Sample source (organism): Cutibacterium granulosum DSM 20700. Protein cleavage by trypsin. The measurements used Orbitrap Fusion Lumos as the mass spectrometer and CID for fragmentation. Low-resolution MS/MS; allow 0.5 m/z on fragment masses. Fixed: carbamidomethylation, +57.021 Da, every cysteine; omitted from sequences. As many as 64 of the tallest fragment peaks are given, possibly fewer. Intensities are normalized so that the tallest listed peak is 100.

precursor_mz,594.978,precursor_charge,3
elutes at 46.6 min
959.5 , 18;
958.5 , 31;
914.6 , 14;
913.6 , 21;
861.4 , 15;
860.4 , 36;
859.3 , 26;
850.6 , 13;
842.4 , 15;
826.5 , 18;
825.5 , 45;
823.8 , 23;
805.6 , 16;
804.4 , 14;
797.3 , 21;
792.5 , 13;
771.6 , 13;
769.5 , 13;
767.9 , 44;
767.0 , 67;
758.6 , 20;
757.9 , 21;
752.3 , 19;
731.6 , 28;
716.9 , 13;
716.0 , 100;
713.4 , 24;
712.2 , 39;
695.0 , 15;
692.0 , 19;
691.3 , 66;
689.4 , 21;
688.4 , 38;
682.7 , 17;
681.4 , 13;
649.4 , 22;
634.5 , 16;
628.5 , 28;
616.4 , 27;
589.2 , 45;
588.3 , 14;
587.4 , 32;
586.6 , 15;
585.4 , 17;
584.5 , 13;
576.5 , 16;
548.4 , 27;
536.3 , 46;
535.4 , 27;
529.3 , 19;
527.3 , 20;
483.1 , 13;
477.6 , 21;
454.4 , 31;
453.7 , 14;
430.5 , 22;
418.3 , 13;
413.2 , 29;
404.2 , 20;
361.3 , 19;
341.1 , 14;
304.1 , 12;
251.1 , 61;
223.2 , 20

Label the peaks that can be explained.
361.3 y3 +ITK, 587.4 y5 +PE, 688.4 y6 +T, 825.5 y7 +H, 536.3 y9++ +FV, 731.6 y13++, 767.0 y14++ +A, 823.8 y15++ +L, 251.1 b2 +HL, 859.3 b8, 430.5 b8++, 958.5 b9 +V, 548.4 b10++ +H, 304.1 b3-H2O, 223.2 a2, 712.2 b7 or b13++, 589.2 prec-H2O+++, 588.3 y5 isotope, 689.4 y6 isotope, 826.5 y7 isotope, 959.5 b9 isotope

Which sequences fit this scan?
HLAAGFDFVHTPEITK
ID confidence: 99%

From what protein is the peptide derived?
Threonine--tRNA ligase (thrS, A0A9X5LV16), residues 300 to 315.